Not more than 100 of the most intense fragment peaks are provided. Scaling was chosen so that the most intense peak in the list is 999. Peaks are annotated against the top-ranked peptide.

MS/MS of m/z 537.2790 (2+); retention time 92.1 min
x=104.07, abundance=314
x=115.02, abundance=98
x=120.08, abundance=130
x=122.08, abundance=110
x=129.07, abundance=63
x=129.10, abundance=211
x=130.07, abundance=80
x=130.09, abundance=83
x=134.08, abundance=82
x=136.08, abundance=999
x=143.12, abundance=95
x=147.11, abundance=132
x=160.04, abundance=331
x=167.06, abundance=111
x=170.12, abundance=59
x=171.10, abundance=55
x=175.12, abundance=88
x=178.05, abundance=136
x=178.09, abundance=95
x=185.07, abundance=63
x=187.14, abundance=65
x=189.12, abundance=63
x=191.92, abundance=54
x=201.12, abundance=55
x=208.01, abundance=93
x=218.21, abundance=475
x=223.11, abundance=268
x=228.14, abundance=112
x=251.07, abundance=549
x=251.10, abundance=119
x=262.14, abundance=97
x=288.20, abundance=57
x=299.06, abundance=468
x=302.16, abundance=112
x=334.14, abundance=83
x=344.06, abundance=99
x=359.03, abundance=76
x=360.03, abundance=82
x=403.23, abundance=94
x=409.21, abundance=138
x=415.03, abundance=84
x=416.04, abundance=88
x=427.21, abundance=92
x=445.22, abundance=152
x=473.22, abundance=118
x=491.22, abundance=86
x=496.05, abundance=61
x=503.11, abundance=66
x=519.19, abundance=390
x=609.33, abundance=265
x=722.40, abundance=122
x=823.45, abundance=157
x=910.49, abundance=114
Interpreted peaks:
mz,ion
147.11,y1
262.14,y2
409.21,y3
609.33,y5
722.40,y6
823.45,y7
910.49,y8
251.10,b2
129.10,y1-18
130.09,y1-17
403.23,y7-18^2
334.14,b3-18
223.11,a2
120.08,imm(F)
136.08,imm(Y)
ID: YSTLSLFDK (near certain)
Modified residues: none | Formula: C50H76N10O16 | Matched intensity: 36% | Bonds covered: 7 of 8 | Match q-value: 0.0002 | Order not fixed by the main ion series: S5-L6

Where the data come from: The material is from Homo sapiens. Sample conditions: material: induced regulatory CD4+ T cells; treatment: UV crosslinking; extract: oligo-dT RNA interactome capture eluate, RNase treated. Protein cleavage by trypsin. For these measurements the instrument was Q Exactive HF and fragmentation was done by HCD.